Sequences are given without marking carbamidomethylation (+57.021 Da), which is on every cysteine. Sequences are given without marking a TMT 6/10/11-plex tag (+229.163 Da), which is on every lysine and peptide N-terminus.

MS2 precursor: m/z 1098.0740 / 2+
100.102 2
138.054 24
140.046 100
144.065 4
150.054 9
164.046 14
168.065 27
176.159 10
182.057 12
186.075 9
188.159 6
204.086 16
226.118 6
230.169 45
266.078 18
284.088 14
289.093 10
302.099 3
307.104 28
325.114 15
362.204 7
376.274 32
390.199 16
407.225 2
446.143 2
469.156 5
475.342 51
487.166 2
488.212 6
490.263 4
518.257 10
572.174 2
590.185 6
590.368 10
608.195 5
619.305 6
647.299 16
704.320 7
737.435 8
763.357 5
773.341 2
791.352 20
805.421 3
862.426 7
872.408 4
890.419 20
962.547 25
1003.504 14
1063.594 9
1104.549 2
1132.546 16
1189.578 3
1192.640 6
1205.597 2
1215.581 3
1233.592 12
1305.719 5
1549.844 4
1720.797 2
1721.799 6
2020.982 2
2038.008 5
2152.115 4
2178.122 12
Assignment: CQEGSVIETPQFDVK 99%
Matched intensity: 50% | Backbone bonds with an ion: 13 of 14 | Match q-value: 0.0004 | Protein's organism: Nematostella vectensis | Precursor neutral mass: 2194.133 Da | Residues whose order the peaks leave open: P10-Q11
Peaks accounted for: 226.118 internal PQ, 230.169 tag ion, 362.204 a1, 376.274 y1, 390.199 b1, 475.342 y2, 488.212 internal PQFD, 490.263 a2, 518.257 b2, 590.368 y3, 619.305 a3, 647.299 b3, 704.320 b4, 737.435 y4, 763.357 a5, 773.341 b5-H2O, 791.352 b5, 862.426 a6, 872.408 b6-H2O, 890.419 b6, 962.547 y6, 1003.504 b7, 1063.594 y7, 1104.549 a8, 1132.546 b8, 1192.640 y8, 1205.597 a9, 1215.581 b9-H2O, 1233.592 b9, 1305.719 y9, 1720.797 b13

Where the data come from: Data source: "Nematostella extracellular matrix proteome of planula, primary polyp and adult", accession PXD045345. Sample species: Nematostella vectensis. The sample: material: decellularized mesoglea (extracellular matrix). Protein digestion was performed with trypsin. The mass spectrometer used for acquisition was Q Exactive.